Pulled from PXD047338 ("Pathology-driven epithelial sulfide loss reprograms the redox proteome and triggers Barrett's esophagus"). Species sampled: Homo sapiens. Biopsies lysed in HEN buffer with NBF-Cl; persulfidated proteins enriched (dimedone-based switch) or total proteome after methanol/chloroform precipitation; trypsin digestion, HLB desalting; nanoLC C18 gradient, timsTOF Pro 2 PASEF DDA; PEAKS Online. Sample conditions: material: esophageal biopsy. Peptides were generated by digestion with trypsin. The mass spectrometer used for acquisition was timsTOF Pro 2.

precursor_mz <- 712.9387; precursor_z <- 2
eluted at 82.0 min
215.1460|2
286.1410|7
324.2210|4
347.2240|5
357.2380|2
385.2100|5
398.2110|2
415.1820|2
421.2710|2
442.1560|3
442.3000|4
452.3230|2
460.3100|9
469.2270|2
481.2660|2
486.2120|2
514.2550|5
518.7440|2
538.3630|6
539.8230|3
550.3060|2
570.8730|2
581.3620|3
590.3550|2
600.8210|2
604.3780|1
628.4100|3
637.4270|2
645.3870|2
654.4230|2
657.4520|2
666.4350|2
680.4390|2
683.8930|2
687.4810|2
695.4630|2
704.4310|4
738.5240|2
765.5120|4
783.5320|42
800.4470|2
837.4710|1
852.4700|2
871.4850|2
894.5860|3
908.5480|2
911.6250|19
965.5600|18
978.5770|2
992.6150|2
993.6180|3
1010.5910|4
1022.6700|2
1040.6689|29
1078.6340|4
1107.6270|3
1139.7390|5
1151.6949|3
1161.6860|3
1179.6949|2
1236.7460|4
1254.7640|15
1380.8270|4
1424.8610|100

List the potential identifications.
GLDVEKPLILTVK
Confidence in the match: 99%
Also possible: n/a

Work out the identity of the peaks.
- y3, 347.22
- y4, 460.31
- y7, 783.53
- y8, 911.63
- y9, 1040.67
- y10, 1139.74
- y11, 1254.76
- b3, 286.14
- b4, 385.21
- b5, 514.26
- b8, 852.47
- b9, 965.56
- b10, 1078.63
- b10^2, 539.82
- b11, 1179.69
- b11^2, 590.36
- y4-H2O, 442.30
- y7-H2O, 765.51
- y8-NH3, 894.59
- y9-H2O, 1022.67
- y11-H2O, 1236.75
- b11-H2O, 1161.69
- a11, 1151.69
- prec-NH3^2, 704.43
- prec, 1424.86
- int(KPLI), 452.32
- int(PLILTV), 637.43